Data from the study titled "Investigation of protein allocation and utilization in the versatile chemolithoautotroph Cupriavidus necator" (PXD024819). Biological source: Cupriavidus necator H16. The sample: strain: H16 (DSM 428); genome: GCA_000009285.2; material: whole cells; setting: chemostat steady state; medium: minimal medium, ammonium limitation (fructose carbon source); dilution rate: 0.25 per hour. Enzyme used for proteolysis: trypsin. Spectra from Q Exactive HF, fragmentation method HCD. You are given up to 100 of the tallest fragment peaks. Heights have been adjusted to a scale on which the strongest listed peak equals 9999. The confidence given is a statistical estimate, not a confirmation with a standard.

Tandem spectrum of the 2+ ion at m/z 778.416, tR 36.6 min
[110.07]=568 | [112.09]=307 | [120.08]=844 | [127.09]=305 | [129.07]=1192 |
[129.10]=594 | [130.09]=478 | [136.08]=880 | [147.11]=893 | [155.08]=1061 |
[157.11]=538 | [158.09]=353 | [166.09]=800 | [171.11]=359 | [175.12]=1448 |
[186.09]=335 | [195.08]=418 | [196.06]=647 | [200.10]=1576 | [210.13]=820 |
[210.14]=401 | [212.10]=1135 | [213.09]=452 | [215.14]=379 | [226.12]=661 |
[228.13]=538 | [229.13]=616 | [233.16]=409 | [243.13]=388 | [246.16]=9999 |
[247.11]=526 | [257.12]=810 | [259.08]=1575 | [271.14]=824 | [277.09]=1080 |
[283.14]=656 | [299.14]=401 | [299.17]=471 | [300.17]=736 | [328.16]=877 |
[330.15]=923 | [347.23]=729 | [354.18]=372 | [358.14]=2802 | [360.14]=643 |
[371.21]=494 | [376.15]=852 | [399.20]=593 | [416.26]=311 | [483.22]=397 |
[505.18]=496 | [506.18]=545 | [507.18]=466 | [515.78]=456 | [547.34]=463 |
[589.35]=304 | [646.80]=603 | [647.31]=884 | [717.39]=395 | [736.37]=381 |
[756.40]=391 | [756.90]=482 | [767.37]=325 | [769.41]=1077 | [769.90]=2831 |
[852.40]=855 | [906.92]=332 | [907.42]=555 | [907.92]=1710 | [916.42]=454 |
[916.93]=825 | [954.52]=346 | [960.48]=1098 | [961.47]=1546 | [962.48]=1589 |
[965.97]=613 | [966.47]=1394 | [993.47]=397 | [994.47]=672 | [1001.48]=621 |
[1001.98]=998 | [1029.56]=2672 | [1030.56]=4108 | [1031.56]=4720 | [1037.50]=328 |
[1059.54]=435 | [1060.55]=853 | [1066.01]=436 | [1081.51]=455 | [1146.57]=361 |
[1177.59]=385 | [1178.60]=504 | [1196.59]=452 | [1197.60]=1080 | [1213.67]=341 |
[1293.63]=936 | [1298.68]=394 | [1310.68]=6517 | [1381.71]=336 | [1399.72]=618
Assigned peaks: 175.12 = y(1) +R, 246.16 = y(2) +A, 1298.68 = y(12), 1399.72 = y(13) +T, 1310.68 = b(12), 1381.71 = b(13) +A, 157.11 = y(1)-H2O, 158.09 = y(1)-NH3, 229.13 = y(2)-NH3, 769.41 = prec-H2O++, 769.90 = prec-NH3++, 112.09 = imm R-NH3, 136.08 = imm Y
Peptide: RTLAYLSVGYADAR (confidence 90%)
Modified residues: none | Elemental formula: C69H110N20O21 | Calculated monoisotopic mass: 1554.8154 Da | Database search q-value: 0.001 | Measured neutral mass: 1554.817 Da